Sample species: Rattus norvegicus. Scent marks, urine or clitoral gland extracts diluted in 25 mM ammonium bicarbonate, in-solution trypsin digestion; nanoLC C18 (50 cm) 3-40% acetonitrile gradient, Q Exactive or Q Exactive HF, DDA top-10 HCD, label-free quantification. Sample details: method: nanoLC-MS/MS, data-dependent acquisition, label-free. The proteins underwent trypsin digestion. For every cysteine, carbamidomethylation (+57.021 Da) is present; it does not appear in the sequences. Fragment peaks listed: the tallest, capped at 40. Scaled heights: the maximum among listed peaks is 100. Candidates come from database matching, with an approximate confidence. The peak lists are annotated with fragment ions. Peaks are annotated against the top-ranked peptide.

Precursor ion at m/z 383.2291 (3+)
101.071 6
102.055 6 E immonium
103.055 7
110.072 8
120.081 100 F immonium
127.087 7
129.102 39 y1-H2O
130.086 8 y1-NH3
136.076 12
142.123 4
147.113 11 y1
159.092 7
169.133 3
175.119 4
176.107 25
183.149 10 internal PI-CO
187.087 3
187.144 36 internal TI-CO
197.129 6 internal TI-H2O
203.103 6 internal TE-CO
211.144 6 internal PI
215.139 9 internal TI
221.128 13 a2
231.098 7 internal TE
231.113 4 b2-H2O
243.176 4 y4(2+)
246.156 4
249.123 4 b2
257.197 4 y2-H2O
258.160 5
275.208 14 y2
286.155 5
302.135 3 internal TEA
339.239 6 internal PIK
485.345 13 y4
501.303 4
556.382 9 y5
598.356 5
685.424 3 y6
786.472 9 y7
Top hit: FTITEAPIKK
P(correct): 99%
PTMs: none; Theoretical neutral mass: 1146.6649 Da; Mass error: +0.5 ppm; Explained intensity: 75%; Cleavages seen: 7 of 9; Taxon: Rattus norvegicus; Residues whose order the peaks leave open: F1-T2, P7-I8